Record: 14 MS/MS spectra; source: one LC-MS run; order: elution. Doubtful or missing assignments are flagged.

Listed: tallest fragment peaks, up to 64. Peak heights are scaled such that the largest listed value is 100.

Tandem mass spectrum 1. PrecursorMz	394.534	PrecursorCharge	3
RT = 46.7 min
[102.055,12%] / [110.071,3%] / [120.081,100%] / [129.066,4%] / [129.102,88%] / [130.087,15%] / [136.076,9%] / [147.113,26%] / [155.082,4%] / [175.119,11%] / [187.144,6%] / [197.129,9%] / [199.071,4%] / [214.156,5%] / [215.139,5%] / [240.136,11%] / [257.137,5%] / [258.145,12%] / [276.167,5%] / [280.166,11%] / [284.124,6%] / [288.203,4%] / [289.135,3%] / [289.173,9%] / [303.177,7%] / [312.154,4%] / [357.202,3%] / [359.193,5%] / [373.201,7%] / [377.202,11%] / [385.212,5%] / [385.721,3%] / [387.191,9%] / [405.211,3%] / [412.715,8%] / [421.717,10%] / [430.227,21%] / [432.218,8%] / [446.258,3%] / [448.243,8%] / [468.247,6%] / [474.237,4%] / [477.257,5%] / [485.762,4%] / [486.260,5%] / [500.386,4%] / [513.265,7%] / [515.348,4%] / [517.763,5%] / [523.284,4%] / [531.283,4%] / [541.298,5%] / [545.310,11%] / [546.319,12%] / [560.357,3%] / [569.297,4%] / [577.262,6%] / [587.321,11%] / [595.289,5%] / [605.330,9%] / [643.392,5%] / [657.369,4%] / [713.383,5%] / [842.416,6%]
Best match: FKESLM[+15.9949]ATE[-18.0106]K (75%) / FKESLM[+15.9949]AT[-18.0106]EK (10%)
Same sequence; the site is what is uncertain.
Taxon: Saccharomyces cerevisiae
Ions assigned (first sequence):
m/z 120.081: imm F
m/z 129.102: y1-H2O
m/z 147.113: y1
m/z 430.227: y4
m/z 130.087: y1-NH3
m/z 102.055: imm E
m/z 258.145: y2
m/z 587.321: b5-H2O
m/z 240.136: y2-H2O
m/z 605.330: b5
m/z 513.265: y5-CH4SO
m/z 373.201: prec-CH4SO+++
m/z 577.262: y5
m/z 284.124: int ATE[-18.0106]
m/z 713.383: y7-CH4SO
m/z 257.137: y5-CH4SO++
m/z 486.260: y9-CH4SO++ isotope
m/z 517.763: y9++
m/z 359.193: y3
m/z 276.167: b2
m/z 485.762: y9-CH4SO++
m/z 474.237: b4-H2O
m/z 289.135: y5++
m/z 405.211: b3

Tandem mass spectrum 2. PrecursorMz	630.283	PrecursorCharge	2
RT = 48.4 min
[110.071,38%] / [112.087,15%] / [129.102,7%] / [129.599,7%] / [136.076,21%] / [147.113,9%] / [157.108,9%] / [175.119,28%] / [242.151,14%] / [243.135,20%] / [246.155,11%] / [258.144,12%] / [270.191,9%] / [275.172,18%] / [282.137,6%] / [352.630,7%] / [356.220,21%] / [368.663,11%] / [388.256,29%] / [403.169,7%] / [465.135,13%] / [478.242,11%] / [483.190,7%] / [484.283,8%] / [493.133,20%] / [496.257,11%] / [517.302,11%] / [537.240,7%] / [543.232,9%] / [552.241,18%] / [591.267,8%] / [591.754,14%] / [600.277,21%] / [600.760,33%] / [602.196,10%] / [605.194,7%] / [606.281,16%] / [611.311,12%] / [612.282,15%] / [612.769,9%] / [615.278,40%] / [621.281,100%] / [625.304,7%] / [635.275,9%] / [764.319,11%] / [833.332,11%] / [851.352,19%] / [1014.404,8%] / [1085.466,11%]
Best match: RLPEDESYAR plus an aluminium ion in place of three protons (+23.958 Da), site not determined (90%)
Taxon: Saccharomyces cerevisiae
Ions assigned:
m/z 621.281: prec-H2O++
m/z 175.119: y1
m/z 136.076: imm Y
m/z 851.352: b7
m/z 552.241: y9++
m/z 112.087: imm R-NH3
m/z 478.242: y4-H2O
m/z 496.257: y4
m/z 246.155: y2
m/z 764.319: b6
m/z 1085.466: b9
m/z 833.332: b7-H2O
m/z 635.275: b5
m/z 270.191: b2
m/z 543.232: b9++
m/z 157.108: y1-H2O
m/z 1014.404: b8
m/z 625.304: y5

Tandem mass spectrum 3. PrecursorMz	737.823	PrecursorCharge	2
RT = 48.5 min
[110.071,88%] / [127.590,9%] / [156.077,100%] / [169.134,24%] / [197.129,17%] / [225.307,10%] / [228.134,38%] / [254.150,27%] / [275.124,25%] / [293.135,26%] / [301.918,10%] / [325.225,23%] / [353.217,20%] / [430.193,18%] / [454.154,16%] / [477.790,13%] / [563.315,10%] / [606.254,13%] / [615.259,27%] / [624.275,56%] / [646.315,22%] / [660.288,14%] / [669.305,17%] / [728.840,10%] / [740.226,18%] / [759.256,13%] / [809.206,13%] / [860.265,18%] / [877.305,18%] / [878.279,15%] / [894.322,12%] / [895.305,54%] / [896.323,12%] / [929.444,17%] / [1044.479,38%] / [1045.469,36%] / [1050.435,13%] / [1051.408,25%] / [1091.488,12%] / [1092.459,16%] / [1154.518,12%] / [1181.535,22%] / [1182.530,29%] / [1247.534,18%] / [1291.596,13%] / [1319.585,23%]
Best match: LNPVGVPNDDHHH + an aluminium ion in place of three protons (+23.958 Da) (site open) (90%)
Taxon: Saccharomyces cerevisiae
Ions assigned:
m/z 156.077: y1
m/z 110.071: imm H
m/z 895.305: y7
m/z 228.134: b2
m/z 1045.469: b10
m/z 1182.530: b11
m/z 254.150: int PVG
m/z 615.259: y11-H2O++
m/z 293.135: y2
m/z 275.124: y2-H2O
m/z 1051.408: y9
m/z 169.134: int PV-CO
m/z 1319.585: b12
m/z 353.217: int PVGV
m/z 430.193: y3
m/z 877.305: y7-H2O
m/z 1247.534: y11
m/z 197.129: int PV
m/z 878.279: y7-NH3
m/z 660.288: b12++
m/z 1154.518: a11
m/z 563.315: b6-NH3

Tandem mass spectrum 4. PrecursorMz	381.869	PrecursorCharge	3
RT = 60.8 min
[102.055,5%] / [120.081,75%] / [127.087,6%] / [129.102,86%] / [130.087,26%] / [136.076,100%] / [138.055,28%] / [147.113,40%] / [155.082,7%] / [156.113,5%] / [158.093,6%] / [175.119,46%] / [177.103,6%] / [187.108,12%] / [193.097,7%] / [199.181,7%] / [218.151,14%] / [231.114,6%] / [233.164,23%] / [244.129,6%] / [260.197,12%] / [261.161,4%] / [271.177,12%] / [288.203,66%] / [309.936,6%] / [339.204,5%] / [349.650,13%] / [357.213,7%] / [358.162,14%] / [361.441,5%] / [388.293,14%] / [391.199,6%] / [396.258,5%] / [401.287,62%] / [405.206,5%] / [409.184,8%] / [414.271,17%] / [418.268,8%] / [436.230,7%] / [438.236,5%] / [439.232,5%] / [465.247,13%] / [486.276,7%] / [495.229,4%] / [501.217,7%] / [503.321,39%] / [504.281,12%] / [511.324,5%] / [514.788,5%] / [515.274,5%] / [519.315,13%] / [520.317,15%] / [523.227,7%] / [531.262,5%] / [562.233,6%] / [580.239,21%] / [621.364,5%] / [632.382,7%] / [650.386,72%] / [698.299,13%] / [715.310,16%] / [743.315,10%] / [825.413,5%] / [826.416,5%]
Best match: DVH[+57.0215]NGYILR (70%)
Ions assigned:
m/z 136.076: imm Y
m/z 288.203: y2
m/z 401.287: y3
m/z 175.119: y1
m/z 580.239: b5
m/z 465.247: y7++
m/z 271.177: y2-NH3
m/z 187.108: a2
m/z 743.315: b6
m/z 409.184: b3
m/z 523.227: b4
m/z 562.233: b5-H2O
m/z 158.093: y1-NH3
m/z 514.788: y8++
m/z 621.364: y5
m/z 495.229: a4

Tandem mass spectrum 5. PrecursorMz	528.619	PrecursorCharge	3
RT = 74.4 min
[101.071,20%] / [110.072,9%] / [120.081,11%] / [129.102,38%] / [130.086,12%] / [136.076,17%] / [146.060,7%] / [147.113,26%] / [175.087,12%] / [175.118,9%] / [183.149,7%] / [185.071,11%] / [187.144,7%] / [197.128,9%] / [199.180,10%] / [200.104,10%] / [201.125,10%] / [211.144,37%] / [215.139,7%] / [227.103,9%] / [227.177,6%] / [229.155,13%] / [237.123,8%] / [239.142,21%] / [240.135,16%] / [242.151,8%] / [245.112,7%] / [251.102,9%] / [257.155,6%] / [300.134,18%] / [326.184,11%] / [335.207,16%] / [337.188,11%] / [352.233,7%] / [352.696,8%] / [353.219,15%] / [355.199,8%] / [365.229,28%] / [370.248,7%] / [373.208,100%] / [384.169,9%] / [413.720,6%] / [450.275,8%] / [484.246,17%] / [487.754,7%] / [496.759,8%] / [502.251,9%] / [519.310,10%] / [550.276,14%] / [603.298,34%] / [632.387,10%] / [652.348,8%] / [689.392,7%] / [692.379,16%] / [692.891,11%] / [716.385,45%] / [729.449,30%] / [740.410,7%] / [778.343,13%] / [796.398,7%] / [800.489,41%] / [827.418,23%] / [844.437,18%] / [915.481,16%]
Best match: QKLPW[+15.9949]AQLTEPEK (70%)
Ions assigned:
m/z 373.208: y3
m/z 716.385: y6
m/z 129.102: y1-H2O
m/z 211.144: int LP
m/z 603.298: y5
m/z 147.113: y1
m/z 827.418: y7-NH3
m/z 101.071: a1
m/z 844.437: y7
m/z 300.134: int PW[+15.9949]
m/z 484.246: y4-H2O
m/z 915.481: y8
m/z 240.135: b2-NH3
m/z 353.219: b3-NH3
m/z 550.276: y9-H2O++
m/z 130.086: y1-NH3
m/z 326.184: b5-H2O++
m/z 200.104: int AQ
m/z 197.128: int LT-H2O
m/z 502.251: y4
m/z 227.103: int EP
m/z 355.199: y3-H2O
m/z 450.275: b4-NH3
m/z 242.151: int QL
m/z 652.348: b5-NH3
m/z 370.248: b3
m/z 352.233: b3-H2O
m/z 187.144: int LT-CO
m/z 215.139: int LT
m/z 183.149: int LP-CO
m/z 740.410: b6
m/z 413.720: y7-H2O++

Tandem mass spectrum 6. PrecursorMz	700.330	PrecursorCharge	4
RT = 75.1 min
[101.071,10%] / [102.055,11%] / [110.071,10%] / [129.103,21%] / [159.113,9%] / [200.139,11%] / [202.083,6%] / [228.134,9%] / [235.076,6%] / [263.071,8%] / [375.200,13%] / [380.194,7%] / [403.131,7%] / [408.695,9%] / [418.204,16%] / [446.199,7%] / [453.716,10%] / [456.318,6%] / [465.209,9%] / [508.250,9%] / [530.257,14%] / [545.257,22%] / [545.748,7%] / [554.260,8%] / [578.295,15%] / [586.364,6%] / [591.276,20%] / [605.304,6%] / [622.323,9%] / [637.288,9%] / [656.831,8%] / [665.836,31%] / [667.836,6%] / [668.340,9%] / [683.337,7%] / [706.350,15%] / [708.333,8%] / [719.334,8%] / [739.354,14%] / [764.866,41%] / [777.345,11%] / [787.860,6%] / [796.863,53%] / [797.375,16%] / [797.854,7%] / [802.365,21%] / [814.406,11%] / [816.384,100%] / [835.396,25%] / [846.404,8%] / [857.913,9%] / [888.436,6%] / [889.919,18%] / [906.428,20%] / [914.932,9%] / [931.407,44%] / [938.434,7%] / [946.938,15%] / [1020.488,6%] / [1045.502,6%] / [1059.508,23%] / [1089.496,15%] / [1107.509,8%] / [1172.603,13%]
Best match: TPHEIQEANSVDM[+15.9949]SALKDPQTDAD[+14.0157]R (80%) / TPHEIQEANSVDM[+15.9949]SALKDPQTDADR[+14.0157] (10%)
Same sequence; the site is what is uncertain.
Taxon: Saccharomyces cerevisiae
Ions assigned (first sequence):
m/z 816.384: y7
m/z 796.863: y14++
m/z 931.407: y8
m/z 764.866: y14-CH4SO++
m/z 665.836: y12++
m/z 835.396: b7
m/z 1059.508: y9
m/z 545.257: b10-H2O++
m/z 906.428: b8
m/z 591.276: y5
m/z 889.919: y16++
m/z 418.204: b7++
m/z 578.295: b5
m/z 706.350: b6
m/z 1089.496: b10-H2O
m/z 946.938: y17++
m/z 530.257: y9++
m/z 739.354: y13++
m/z 375.200: y3
m/z 1172.603: y10
m/z 814.406: y15-CH4SO++
m/z 102.055: imm E
m/z 110.071: imm H
m/z 101.071: imm Q
m/z 453.716: b8++
m/z 622.323: y11++
m/z 857.913: y16-CH4SO++
m/z 408.695: y7++
m/z 465.209: b4
m/z 508.250: int HEIQ
m/z 554.260: b10++
m/z 656.831: y12-H2O++
m/z 719.334: y6
m/z 263.071: int DM[+15.9949]
m/z 846.404: y15++
m/z 1107.509: b10
m/z 380.194: int HEI
m/z 938.434: y17-NH3++
m/z 545.748: b10-NH3++
m/z 235.076: int M[+15.9949]S
m/z 888.436: b8-H2O
m/z 202.083: int NS
m/z 1020.488: b9
m/z 605.304: int PHEIQ
m/z 787.860: y14-H2O++

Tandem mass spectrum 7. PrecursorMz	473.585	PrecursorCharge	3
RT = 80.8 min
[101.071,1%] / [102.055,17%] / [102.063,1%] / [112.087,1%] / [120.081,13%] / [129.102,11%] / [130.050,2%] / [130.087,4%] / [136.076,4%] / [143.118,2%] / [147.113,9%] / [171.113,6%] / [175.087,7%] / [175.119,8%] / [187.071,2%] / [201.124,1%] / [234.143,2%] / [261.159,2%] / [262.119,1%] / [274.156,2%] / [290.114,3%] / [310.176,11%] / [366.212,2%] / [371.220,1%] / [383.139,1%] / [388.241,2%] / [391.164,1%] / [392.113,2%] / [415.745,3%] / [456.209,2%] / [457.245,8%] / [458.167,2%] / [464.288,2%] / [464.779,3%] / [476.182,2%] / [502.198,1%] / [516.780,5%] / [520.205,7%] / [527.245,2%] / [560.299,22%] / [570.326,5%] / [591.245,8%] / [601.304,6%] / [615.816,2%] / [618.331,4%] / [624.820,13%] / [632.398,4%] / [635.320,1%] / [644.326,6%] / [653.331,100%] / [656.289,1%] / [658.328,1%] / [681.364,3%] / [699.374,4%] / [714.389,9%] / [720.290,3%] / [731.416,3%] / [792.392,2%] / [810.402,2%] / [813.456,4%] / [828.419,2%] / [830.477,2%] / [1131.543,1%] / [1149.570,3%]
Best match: IGESW[+15.9949]VITEGRR (90%)
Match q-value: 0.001; Taxon: Saccharomyces cerevisiae
Ions assigned:
m/z 653.331: y11++
m/z 560.299: y9++
m/z 102.055: imm E
m/z 624.820: y10++
m/z 714.389: y6-NH3
m/z 175.119: y1
m/z 601.304: y5-NH3
m/z 644.326: y11-H2O++
m/z 171.113: b2
m/z 516.780: y8++
m/z 813.456: y7-NH3
m/z 618.331: y5
m/z 415.745: y7++
m/z 731.416: y6
m/z 290.114: int SW[+15.9949]
m/z 388.241: y3
m/z 143.118: a2
m/z 615.816: y10-H2O++
m/z 366.212: y6++
m/z 830.477: y7
m/z 187.071: int GE
m/z 262.119: int SW[+15.9949]-CO
m/z 112.087: imm R-NH3

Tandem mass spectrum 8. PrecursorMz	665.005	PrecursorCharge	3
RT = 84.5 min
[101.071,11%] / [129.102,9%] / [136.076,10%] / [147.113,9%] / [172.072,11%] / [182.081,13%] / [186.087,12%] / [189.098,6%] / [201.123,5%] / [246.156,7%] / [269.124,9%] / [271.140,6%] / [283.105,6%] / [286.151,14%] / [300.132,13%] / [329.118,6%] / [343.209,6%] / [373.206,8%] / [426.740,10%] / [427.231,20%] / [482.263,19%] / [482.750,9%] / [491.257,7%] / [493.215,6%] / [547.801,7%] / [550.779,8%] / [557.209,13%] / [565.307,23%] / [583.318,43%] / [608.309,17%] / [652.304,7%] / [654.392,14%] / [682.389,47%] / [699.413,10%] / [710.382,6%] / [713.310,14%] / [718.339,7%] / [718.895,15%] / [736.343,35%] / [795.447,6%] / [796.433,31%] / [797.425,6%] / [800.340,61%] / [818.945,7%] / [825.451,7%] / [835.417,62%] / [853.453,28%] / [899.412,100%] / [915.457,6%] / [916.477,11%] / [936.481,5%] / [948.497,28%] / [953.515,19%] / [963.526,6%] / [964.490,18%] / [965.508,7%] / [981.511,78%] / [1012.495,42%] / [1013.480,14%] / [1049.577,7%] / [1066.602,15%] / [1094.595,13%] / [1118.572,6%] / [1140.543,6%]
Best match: ERPVTVNGQIVSRPMM[+15.9949]Y (80%) / ERPVTVNGQIVSRPM[+15.9949]MY (15%)
Same sequence; the site is what is uncertain.
Taxon: Saccharomyces cerevisiae
Ions assigned (first sequence):
m/z 899.412: y7
m/z 981.511: b9
m/z 835.417: y7-CH4SO
m/z 800.340: y6
m/z 682.389: b6
m/z 583.318: b5
m/z 1012.495: y8
m/z 736.343: y6-CH4SO
m/z 796.433: b7
m/z 853.453: b8
m/z 948.497: y8-CH4SO
m/z 565.307: b5-H2O
m/z 427.231: b8++
m/z 953.515: a9
m/z 964.490: b9-NH3
m/z 1066.602: a10
m/z 718.895: b13++
m/z 713.310: y5
m/z 654.392: a6
m/z 286.151: b2
m/z 300.132: int NGQ
m/z 557.209: y4
m/z 182.081: y1
m/z 1094.595: b10
m/z 186.087: int GQ
m/z 101.071: imm Q
m/z 172.072: int NG
m/z 136.076: imm Y
m/z 482.750: b9-NH3++
m/z 269.124: b2-NH3
m/z 547.801: b10++
m/z 491.257: b9++
m/z 271.140: int VNG
m/z 1140.543: y9
m/z 493.215: y4-CH4SO
m/z 710.382: b13-NH3++
m/z 343.209: int VSR
m/z 329.118: y2
m/z 201.123: int VT

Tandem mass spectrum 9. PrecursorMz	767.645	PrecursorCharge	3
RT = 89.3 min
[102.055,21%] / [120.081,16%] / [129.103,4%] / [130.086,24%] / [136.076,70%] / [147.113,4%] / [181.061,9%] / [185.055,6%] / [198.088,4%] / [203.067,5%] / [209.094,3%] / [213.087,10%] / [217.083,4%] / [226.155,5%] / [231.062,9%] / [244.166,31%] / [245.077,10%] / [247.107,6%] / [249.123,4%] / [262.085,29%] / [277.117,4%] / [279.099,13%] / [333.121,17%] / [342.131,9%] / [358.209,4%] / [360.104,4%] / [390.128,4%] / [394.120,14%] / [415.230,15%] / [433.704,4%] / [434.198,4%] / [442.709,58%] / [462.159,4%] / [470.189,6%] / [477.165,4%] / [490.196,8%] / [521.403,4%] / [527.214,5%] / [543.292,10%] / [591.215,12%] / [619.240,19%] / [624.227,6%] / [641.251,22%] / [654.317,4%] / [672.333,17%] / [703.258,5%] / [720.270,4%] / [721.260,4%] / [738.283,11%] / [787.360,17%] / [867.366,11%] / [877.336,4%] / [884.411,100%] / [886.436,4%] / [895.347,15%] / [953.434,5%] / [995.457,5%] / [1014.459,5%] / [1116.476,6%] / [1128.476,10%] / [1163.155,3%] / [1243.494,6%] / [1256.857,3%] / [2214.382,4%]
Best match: NM[+15.9949]AE[+14.0157]E[+14.0157]FEYDDEPDEQGNPK (60%) / NM[+15.9949]AEEFE[+14.0157]YD[+14.0157]DEPDEQGNPK (10%) / NM[+15.9949]AEE[+14.0157]FE[+14.0157]YDDEPDEQGNPK (10%)
Same sequence; the site is what is uncertain.
Taxon: Saccharomyces cerevisiae
Ions assigned (first sequence):
m/z 884.411: y8
m/z 136.076: imm Y
m/z 442.709: y8++
m/z 244.166: y2
m/z 262.085: b2
m/z 130.086: y1-NH3
m/z 641.251: int PDEQGN
m/z 102.055: imm E
m/z 619.240: b5
m/z 672.333: y6
m/z 333.121: b3
m/z 787.360: y7
m/z 120.081: imm F
m/z 415.230: y4
m/z 895.347: b7
m/z 279.099: int YD
m/z 213.087: int PD
m/z 1128.476: y10
m/z 543.292: y5
m/z 245.077: int DE
m/z 342.131: int DEP
m/z 231.062: int DD
m/z 1243.494: y11
m/z 470.189: int PDEQ
m/z 527.214: int PDEQG
m/z 226.155: y2-H2O
m/z 995.457: y9-H2O
m/z 203.067: int DD-CO
m/z 277.117: int FE
m/z 360.104: int DDE
m/z 654.317: y6-H2O
m/z 217.083: int DE-CO
m/z 129.103: y1-H2O
m/z 147.113: y1
m/z 358.209: y3
m/z 433.704: y8-H2O++
m/z 249.123: int FE-CO
m/z 877.336: b7-H2O
m/z 198.088: b2-CH4SO
m/z 434.198: y8-NH3++

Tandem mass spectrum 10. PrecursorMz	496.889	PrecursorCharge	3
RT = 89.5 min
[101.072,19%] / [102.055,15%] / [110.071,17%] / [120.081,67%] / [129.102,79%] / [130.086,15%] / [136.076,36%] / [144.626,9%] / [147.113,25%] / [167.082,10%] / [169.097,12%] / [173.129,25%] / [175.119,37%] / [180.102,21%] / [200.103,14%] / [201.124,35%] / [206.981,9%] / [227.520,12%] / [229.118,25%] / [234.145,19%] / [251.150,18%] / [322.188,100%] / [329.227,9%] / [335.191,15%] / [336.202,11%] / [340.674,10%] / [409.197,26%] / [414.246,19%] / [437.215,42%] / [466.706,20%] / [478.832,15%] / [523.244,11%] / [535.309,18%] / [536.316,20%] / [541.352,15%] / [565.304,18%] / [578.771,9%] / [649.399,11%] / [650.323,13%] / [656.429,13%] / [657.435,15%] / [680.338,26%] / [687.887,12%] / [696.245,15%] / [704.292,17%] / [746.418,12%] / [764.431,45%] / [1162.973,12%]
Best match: AQDELDIDKDFR with an aluminium ion in place of three protons (+23.958 Da) (unlocalised) (90%)
Taxon: Saccharomyces cerevisiae
Ions assigned:
m/z 322.188: y2
m/z 120.081: imm F
m/z 437.215: y3
m/z 175.119: y1
m/z 680.338: y5
m/z 466.706: y7++
m/z 101.072: imm Q
m/z 565.304: y4
m/z 696.245: b6
m/z 102.055: imm E
m/z 200.103: b2
m/z 523.244: y8++
m/z 340.674: y5++
m/z 578.771: y9-H2O++

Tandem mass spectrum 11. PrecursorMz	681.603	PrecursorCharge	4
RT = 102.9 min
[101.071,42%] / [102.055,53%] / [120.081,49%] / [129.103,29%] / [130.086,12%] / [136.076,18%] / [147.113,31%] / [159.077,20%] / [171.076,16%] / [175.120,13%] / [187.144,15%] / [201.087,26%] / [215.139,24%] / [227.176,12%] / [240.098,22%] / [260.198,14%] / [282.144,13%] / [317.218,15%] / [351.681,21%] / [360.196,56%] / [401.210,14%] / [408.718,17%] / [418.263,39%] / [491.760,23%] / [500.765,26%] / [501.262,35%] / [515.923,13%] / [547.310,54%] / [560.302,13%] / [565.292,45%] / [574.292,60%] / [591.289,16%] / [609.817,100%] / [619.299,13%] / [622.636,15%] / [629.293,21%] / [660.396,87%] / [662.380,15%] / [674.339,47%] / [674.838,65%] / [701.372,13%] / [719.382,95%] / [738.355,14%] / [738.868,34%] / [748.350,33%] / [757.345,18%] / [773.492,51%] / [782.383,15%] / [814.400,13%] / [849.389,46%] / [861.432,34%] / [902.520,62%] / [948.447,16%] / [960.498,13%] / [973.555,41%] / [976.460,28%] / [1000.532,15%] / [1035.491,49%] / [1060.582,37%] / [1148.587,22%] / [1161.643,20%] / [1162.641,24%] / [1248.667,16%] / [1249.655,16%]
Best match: KPIH[+57.0215]ADPPSFAEQSTSAEILETGIK (35%) / K[+57.0215]PIHADPPSFAEQSTSAEILETGIK (25%) / [+57.0215]-KPIHADPPSFAEQSTSAEILETGIK (5%)
Same sequence; the site is what is uncertain.
Ions assigned (first sequence):
m/z 609.817: b11++
m/z 719.382: b6
m/z 660.396: y6
m/z 674.838: b12++ isotope
m/z 902.520: y8
m/z 574.292: b10++
m/z 360.196: b6++
m/z 547.310: y5
m/z 102.055: imm E
m/z 120.081: imm F
m/z 674.339: b12++
m/z 565.292: b10-H2O++
m/z 101.071: imm Q
m/z 973.555: y9
m/z 418.263: y4
m/z 1060.582: y10
m/z 147.113: y1
m/z 129.103: y1-H2O
m/z 201.087: int AE
m/z 500.765: b9++
m/z 1162.641: y11 isotope
m/z 491.760: b9-H2O++
m/z 629.293: int PPSFAE
m/z 351.681: b6-NH3++
m/z 1161.643: y11
m/z 159.077: int SA
m/z 408.718: b7++
m/z 591.289: int PIH[+57.0215]AD
m/z 1248.667: y12
m/z 317.218: y3
m/z 1000.532: b9
m/z 260.198: y2
m/z 738.355: b13++
m/z 282.144: int PPS
m/z 701.372: b6-H2O
m/z 227.176: int IL
m/z 130.086: y1-NH3

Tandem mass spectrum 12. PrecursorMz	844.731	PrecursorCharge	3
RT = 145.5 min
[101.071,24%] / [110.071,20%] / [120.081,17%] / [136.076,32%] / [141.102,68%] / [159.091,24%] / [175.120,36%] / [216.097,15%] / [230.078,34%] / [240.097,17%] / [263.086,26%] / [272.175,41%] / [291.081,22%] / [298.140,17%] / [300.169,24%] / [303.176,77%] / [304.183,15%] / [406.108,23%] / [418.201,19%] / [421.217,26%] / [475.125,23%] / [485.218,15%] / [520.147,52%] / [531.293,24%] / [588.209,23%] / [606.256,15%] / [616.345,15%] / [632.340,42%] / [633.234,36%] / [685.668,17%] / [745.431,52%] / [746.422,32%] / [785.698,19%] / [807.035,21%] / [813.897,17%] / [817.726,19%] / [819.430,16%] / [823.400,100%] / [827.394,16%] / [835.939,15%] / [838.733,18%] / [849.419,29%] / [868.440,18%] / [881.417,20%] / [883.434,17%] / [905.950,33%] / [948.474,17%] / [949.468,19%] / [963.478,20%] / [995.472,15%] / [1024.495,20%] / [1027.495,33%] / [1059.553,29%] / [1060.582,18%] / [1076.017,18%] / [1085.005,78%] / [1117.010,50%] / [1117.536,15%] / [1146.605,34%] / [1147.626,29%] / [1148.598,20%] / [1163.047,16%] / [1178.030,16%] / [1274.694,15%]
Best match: no peptide assigned

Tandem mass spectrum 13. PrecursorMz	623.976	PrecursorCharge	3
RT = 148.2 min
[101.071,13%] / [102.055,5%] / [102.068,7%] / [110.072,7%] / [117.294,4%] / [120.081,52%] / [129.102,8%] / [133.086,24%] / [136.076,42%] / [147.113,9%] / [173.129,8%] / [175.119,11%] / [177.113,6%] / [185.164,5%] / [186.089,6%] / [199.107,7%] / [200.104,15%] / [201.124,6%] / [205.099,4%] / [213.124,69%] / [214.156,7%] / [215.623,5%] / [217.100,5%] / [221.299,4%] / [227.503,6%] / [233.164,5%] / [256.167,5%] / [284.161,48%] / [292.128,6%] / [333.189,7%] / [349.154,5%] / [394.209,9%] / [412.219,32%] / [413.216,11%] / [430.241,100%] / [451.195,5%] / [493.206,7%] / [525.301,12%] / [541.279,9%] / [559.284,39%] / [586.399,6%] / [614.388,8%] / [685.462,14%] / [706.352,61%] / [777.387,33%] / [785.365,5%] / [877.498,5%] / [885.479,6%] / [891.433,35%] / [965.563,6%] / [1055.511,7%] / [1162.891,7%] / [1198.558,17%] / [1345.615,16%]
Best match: [+27.9949]-LAAQIFGSYNAFEPASR (85%)
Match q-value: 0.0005; Taxon: Saccharomyces cerevisiae
Ions assigned:
m/z 430.241: y4
m/z 213.124: b2
m/z 706.352: y6
m/z 120.081: imm F
m/z 284.161: b3
m/z 136.076: imm Y
m/z 559.284: y5
m/z 891.433: y8
m/z 777.387: y7
m/z 412.219: b4
m/z 1198.558: y11
m/z 1345.615: y12
m/z 200.104: int AQ
m/z 101.071: imm Q
m/z 525.301: b5
m/z 413.216: y4-NH3
m/z 175.119: y1
m/z 394.209: b4-H2O
m/z 333.189: y3
m/z 292.128: int FGS
m/z 186.089: int NA
m/z 215.623: y4++
m/z 256.167: a3
m/z 102.055: imm E
m/z 785.365: y14-NH3++
m/z 205.099: int FG

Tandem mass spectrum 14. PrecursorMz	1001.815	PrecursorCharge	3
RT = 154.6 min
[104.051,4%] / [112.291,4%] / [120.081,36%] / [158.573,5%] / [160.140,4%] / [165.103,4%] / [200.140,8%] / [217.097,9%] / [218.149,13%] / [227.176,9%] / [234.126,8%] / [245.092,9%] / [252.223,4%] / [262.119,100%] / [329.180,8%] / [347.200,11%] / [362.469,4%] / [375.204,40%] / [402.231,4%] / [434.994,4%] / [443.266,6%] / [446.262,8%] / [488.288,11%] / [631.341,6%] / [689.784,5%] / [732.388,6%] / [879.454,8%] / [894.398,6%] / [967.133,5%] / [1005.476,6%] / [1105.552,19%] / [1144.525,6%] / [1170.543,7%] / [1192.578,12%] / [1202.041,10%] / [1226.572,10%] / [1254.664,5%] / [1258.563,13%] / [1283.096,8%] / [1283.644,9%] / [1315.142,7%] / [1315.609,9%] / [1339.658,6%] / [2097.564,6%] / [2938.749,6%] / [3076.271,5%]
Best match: FNILLDDVSITYM[+15.9949]TFSPEFTNAVEAK with a sodium ion in place of a proton (+21.982 Da); the site is not settled (90%)
Taxon: Saccharomyces cerevisiae
Ions assigned:
m/z 262.119: b2
m/z 375.204: b3
m/z 120.081: imm F
m/z 1105.552: y10
m/z 1258.563: y22++
m/z 218.149: y2
m/z 1192.578: y11
m/z 488.288: b4
m/z 1202.041: y21++
m/z 227.176: int IL
m/z 245.092: b2-NH3
m/z 200.140: y2-H2O
m/z 234.126: a2
m/z 329.180: y3-H2O
m/z 446.262: y4
m/z 879.454: y8
m/z 1339.658: y12
m/z 732.388: y7
m/z 631.341: y6
m/z 1144.525: y20++
m/z 104.051: imm M

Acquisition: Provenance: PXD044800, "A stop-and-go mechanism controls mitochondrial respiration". Species of origin: Saccharomyces cerevisiae. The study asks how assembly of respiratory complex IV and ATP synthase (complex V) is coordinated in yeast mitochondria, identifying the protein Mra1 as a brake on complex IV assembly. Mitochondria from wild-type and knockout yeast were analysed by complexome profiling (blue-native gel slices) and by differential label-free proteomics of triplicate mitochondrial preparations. The sample: material: mitochondria. Digestion protease: trypsin. Tandem mass spectra were obtained on Orbitrap Exploris 480.